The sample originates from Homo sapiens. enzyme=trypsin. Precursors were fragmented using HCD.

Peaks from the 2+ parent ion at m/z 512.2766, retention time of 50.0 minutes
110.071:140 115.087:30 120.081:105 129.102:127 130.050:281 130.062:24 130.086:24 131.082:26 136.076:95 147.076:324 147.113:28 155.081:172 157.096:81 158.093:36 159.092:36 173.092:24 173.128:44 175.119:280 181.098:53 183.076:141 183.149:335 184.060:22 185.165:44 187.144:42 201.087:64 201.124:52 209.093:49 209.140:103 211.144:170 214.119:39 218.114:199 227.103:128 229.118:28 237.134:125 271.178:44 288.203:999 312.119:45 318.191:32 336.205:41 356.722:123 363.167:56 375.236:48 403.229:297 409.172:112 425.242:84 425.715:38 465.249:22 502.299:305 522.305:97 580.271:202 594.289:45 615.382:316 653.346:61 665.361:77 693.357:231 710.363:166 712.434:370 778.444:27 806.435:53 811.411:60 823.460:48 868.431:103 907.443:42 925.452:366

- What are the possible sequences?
  EAE[-18.0106]PLVDIR
Conf.: highly likely
Alternative assignments: none

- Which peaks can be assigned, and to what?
  175.119,y1
288.203,y2
403.229,y3
502.299,y4
615.382,y5
712.434,y6
356.722,y6++
823.460,y7
201.087,b2
312.119,b3
409.172,b4
158.093,y1-NH3
271.178,y2-NH3
806.435,y7-NH3
183.076,b2-H2O
173.092,a2
181.098,int. E[-18.0106]P-CO
183.149,int. PL-CO
201.124,int. DI-CO
209.093,int. E[-18.0106]P
211.144,int. PL
229.118,int. DI
425.242,int. PLVD

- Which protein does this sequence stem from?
  Multimerin-2 (MMRN2, Q9H8L6), residues 798 to 806.